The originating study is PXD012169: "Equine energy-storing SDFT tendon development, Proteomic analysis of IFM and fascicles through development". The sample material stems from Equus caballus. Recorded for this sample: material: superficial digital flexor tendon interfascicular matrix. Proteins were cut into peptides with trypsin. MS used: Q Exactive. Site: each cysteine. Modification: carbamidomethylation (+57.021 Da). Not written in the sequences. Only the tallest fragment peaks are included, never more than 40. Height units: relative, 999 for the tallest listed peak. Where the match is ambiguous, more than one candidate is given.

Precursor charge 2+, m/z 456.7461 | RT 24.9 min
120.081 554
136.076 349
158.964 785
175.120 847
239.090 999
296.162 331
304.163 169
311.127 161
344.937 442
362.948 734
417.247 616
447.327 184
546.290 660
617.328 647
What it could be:
  [-17.0265]-QAIAELER [99%]
Modified residues: cyclisation to pyroglutamate on the N-terminus; Chemical formula: C39H65N11O14; Explained intensity: 44%; Backbone bonds with an ion: 5 of 7; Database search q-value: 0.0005; Protein: Plectin (PLEC, A0A9L0RSR0); Measured neutral mass: 911.478 Da; Order not shown by the fragments: Q1-I3
Peak annotations: 175.120 y1; 304.163 y2; 417.247 y3; 546.290 y4; 617.328 y5; 296.162 b3